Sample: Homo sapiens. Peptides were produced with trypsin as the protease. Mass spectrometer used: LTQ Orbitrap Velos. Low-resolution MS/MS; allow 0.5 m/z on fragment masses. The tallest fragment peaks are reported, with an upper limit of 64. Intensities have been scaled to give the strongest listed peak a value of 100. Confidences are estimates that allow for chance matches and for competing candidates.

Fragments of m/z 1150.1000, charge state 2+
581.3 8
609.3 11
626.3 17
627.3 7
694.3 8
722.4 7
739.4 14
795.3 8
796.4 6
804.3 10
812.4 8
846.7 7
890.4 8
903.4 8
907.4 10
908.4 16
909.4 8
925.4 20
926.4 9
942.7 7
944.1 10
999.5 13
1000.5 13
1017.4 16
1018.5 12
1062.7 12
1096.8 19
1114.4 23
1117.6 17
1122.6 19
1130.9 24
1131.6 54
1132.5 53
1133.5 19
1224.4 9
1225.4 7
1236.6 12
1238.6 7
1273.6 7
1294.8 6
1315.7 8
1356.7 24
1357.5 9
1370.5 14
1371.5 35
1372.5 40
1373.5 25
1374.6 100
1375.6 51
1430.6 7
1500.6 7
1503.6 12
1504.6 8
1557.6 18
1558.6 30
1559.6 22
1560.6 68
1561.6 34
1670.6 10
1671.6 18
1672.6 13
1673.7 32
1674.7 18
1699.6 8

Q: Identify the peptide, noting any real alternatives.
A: LGEINVIGEPFLNVNC(cam)EHIK(+4) (confidence 0.90)

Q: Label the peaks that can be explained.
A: 1374.6 -> y11; 1560.6 -> y13; 1375.6 -> y11 iso1; 1561.6 -> y13 iso1; 1673.7 -> y14; 1356.7 -> y11-H2O; 925.4 -> b9; 1674.7 -> y14 iso1; 626.3 -> b6; 908.4 -> b9-NH3; 1017.4 -> y8; 739.4 -> b7; 1503.6 -> y12; 1018.5 -> y8 iso1; 609.3 -> b6-NH3; 907.4 -> b9-H2O; 804.3 -> y6; 944.1 -> y16 2+; 1357.5 -> y11-H2O iso1; 926.4 -> b9 iso1; 1504.6 -> y12 iso1; 903.4 -> y7; 909.4 -> b9-NH3 iso1; 722.4 -> b7-NH3; 627.3 -> b6 iso1

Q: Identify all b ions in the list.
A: b6, b7 and b9.

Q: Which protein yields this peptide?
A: DNA replication licensing factor MCM4 (MCM4, P33991), residues 197 to 216.